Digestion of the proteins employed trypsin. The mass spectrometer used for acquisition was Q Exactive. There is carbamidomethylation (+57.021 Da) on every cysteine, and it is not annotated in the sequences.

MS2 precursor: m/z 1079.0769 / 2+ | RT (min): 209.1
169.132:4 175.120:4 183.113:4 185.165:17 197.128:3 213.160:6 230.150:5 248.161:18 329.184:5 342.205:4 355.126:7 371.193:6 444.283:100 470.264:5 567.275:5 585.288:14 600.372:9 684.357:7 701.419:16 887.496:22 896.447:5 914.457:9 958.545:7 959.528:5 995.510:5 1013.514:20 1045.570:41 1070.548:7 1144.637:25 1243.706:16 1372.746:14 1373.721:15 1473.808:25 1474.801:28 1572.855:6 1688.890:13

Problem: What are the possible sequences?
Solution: VLEQDVTEVVSAWTGVPVTK [confident, 99%]

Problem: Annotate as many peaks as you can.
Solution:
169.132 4 internal VP-CO
175.120 4 unassigned
183.113 4 unassigned
185.165 17 a2
197.128 3 internal VP
213.160 6 b2
230.150 5 y2-H2O
248.161 18 y2
329.184 5 unassigned
342.205 4 b3
355.126 7 unassigned
371.193 6 internal LEQ
444.283 100 y4
470.264 5 b4
567.275 5 b5-H2O
585.288 14 b5
600.372 9 y6
684.357 7 b6
701.419 16 y7
887.496 22 y8
896.447 5 unassigned
914.457 9 unassigned
958.545 7 y9
959.528 5 unassigned
995.510 5 b9-H2O
1013.514 20 b9
1045.570 41 y10
1070.548 7 unassigned
1144.637 25 y11
1243.706 16 y12
1372.746 14 y13
1373.721 15 unassigned
1473.808 25 y14
1474.801 28 y14+i
1572.855 6 y15
1688.890 13 unassigned

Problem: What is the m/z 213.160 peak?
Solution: You are looking at b2 at m/z 213.160, which corresponds to the first 2 residues (VL), charge 1+.

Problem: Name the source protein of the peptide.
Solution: ATP-binding subunit of Clp protease (clpC, A0T102, Thalassiosira pseudonana), residues 488 to 507.

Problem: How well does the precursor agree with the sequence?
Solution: Expected m/z 1079.0755; deviation +1.3 ppm.